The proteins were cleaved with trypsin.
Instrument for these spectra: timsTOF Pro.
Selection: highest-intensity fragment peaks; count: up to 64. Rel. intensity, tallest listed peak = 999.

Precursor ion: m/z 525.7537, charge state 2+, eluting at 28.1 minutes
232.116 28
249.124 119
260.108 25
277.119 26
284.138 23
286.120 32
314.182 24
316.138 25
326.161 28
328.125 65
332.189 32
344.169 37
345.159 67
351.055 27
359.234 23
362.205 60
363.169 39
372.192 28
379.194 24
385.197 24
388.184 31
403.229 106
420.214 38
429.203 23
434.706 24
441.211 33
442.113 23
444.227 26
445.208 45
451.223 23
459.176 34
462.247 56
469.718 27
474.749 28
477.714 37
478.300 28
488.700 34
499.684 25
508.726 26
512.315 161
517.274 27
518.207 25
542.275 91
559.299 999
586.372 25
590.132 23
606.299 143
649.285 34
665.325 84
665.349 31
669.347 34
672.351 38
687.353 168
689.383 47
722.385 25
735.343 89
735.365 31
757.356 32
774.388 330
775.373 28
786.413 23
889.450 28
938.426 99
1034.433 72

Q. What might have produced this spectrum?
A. EFSQPTWR, 0.99

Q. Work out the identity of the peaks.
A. 249.124 (a2), 277.119 (b2), 344.169 (y2-NH3), 363.169 (internal-FSQ), 462.247 (y3), 542.275 (y4-NH3), 559.299 (y4), 669.347 (y5-H2O), 687.353 (y5), 757.356 (y6-NH3), 774.388 (y6)

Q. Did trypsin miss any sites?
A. It has none.

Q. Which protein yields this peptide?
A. DNA helicase RecQ (CCNA_03578, A0A0H3CDG4), residues 463 to 470.

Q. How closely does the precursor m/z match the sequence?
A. The calculated value is m/z 525.7538, and the resulting error is -0.2 ppm.

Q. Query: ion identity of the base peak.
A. m/z 559.299 is labelled y4, which refers to the last 4 residues (PTWR), charge 1+.